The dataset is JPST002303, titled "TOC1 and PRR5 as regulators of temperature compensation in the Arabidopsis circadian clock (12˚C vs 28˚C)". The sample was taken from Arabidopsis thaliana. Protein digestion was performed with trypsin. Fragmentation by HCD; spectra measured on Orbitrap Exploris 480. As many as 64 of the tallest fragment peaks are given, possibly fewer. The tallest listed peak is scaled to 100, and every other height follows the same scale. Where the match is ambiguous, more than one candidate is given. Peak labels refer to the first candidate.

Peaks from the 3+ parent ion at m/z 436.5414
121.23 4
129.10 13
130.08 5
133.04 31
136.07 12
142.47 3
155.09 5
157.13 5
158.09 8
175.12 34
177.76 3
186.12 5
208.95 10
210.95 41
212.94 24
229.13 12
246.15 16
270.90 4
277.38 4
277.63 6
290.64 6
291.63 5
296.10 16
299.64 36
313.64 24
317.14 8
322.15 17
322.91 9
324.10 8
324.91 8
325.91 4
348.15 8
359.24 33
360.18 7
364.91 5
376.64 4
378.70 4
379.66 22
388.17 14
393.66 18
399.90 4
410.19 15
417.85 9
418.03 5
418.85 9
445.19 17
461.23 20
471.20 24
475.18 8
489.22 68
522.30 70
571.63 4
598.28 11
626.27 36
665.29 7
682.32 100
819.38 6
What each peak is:
mz,ion
175.12,y(1)
246.15,y(2)
359.24,y(3)
522.30,y(4)
682.32,y(5)
819.38,y(6)
410.19,y(6)^2
317.14,b(2)
388.17,b(3)
489.22,b(4)
626.27,b(5)
313.64,b(5)^2
393.66,b(6)^2
475.18,b(7)^2
158.09,y(1)-NH3
229.13,y(2)-NH3
665.29,y(5)-NH3
471.20,b(4)-H2O
360.18,a(3)
461.23,a(4)
598.28,a(5)
296.10,int C[Carbamidomethyl]Y-CO
324.10,int C[Carbamidomethyl]Y
133.04,imm. C(cam)
136.07,imm. Y
Possible identities:
- RC[Carbamidomethyl]ATHC[Carbamidomethyl]YIAR [near certain]
Elemental formula: C53H86N20O15S2 | Precursor error: +0.1 ppm | Intensity explained: 66% | Precursor neutral mass: 1306.602 Da